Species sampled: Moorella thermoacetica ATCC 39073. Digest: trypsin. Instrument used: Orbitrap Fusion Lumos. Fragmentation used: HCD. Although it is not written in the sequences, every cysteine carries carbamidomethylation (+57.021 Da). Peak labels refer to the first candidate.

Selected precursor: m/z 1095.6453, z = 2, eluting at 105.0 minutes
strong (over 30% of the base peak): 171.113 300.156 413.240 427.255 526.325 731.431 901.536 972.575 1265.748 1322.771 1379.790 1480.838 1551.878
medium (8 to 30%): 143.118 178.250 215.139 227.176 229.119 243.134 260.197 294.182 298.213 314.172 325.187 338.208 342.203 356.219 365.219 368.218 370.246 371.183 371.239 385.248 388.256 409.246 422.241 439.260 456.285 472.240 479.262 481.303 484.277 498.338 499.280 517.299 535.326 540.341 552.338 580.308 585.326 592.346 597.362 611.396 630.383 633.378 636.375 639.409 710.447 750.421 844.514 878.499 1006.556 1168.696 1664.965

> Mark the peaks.
y12 (1265.748), b4 (413.240), b3 (300.156), b5 (526.325), y6 (731.431), y14 (1379.790), y15 (1480.838), b2 (171.113), y13 (1322.771), y9 (972.575), y8 (901.536), y16 (1551.878), a2 (143.118), internal-ELL (356.219), y4 (517.299), b6 (639.409), y5 (630.383), internal-EL (243.134), internal-PPVAGI (535.326), y11 (1168.696), internal-VEL (342.203), internal-LL (227.176), internal-LEQL (484.277), internal-PPV (294.182), internal-PPVA (365.219), a4 (385.248), y17 (1664.965), y3 (388.256), internal-ELL-H2O (338.208), y12++ (633.378), internal-LLA (298.213), internal-IT (215.139), internal-PPVAG (422.241), b7 (710.447), y3-H2O (370.246), internal-VE (229.119), y2 (260.197), internal-TLEQ (472.240), y7 (844.514), internal-PVAG (325.187)

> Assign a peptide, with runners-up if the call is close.
AVELLLATGGPPVAGITLEQLK (prob. 99%)

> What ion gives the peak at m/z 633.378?
The signal at m/z 633.378 corresponds to y12++, namely the last 12 residues (PPVAGITLEQLK), charge 2+.

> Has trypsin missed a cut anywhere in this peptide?
Zero missed sites.

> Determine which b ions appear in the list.
b2, b3, b4, b5, b6 and b7.

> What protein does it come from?
Respiratory nitrate reductase alpha subunit apoprotein (Moth_1908, Q2RH81), residues 637 to 658 (not unique: other genes encoding it, 2).